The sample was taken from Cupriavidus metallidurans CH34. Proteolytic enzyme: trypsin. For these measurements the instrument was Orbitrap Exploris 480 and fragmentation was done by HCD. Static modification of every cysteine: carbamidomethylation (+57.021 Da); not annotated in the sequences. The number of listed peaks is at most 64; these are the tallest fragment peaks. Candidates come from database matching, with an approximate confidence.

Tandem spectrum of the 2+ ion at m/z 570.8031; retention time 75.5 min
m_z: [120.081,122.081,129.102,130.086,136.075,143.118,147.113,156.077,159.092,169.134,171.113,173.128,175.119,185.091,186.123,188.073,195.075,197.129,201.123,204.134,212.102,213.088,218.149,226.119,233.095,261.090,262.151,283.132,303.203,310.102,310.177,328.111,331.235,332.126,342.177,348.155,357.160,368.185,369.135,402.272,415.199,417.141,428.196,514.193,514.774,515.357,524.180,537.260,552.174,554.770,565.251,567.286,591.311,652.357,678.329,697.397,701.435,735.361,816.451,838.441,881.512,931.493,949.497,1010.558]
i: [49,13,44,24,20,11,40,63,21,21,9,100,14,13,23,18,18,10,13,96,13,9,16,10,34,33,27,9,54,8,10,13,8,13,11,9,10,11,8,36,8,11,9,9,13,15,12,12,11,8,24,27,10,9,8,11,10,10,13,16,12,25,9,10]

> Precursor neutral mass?
The expression (m/z − 1.00728) × 2 evaluates to 1139.592 Da.

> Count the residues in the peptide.
Residue count: 10.

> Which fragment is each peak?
[(129.102, "y1-H2O"), (130.086, "y1-NH3"), (136.075, "Y immonium"), (147.113, "y1"), (201.123, "y2-NH3"), (218.149, "y2"), (233.095, "a2"), (261.090, "b2"), (331.235, "y3"), (332.126, "b3")]

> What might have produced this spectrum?
MEALTTYLAK [firm, 99%]

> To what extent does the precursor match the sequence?
Against the calculated m/z of 570.8021, the error is +1.8 ppm.

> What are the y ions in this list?
y1, y2 and y3.